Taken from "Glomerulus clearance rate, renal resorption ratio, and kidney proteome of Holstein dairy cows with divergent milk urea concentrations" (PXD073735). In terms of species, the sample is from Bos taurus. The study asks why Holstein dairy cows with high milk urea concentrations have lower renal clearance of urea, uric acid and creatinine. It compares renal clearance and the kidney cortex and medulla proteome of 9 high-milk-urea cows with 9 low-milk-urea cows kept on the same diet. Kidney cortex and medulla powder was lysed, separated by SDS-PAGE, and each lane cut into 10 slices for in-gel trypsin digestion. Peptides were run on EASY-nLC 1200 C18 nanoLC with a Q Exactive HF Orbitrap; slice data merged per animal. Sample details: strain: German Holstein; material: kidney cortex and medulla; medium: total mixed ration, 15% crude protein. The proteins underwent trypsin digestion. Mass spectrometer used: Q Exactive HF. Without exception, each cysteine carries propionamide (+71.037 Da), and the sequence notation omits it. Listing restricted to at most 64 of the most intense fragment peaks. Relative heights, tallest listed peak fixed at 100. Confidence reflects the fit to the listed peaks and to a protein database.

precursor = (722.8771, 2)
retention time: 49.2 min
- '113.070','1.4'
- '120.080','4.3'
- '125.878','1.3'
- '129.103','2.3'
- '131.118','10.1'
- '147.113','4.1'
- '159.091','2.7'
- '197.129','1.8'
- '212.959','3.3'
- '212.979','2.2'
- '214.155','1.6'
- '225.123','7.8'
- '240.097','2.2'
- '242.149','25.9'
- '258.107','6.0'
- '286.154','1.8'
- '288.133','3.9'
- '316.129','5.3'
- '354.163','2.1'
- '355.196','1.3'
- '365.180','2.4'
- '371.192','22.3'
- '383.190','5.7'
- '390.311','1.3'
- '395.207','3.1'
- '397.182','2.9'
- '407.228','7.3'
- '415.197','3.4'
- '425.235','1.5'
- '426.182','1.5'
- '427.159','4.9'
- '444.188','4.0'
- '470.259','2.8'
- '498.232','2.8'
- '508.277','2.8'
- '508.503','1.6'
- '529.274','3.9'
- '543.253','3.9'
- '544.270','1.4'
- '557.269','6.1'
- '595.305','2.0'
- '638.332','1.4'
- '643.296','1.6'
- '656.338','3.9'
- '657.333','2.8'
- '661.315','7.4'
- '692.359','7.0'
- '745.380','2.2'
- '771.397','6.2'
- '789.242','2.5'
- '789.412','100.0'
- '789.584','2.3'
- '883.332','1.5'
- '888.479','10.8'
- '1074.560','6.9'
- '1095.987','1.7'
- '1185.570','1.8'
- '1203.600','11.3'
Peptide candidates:
1) IQEWVPPSTPYK (99%)
Modifications: none
Elemental formula: C69H101N15O19
Explained intensity: 81%
Bond coverage: 9 of 11
Observed mass: 1443.740 Da
Fragment assignments: 147.113 = y1 | 407.228 = y3 | 508.277 = y4 | 595.305 = y5 | 692.359 = y6 | 789.412 = y7 | 395.207 = y7++ | 888.479 = y8 | 1074.560 = y9 | 1203.600 = y10 | 242.149 = b2 | 371.192 = b3 | 557.269 = b4 | 656.338 = b5 | 129.103 = y1-H2O | 771.397 = y7-H2O | 529.274 = y9-NH3++ | 657.333 = y11-H2O++ | 225.123 = b2-NH3 | 354.163 = b3-NH3 | 638.332 = b5-H2O | 214.155 = a2 | 197.129 = int. VP | 240.097 = int. QE-H2O | 258.107 = int. QE | 286.154 = int. WV | 288.133 = int. EW-CO | 316.129 = int. EW | 383.190 = int. PPST | 415.197 = int. EWV | 444.188 = int. QEW | 543.253 = int. QEWV | 159.091 = W immonium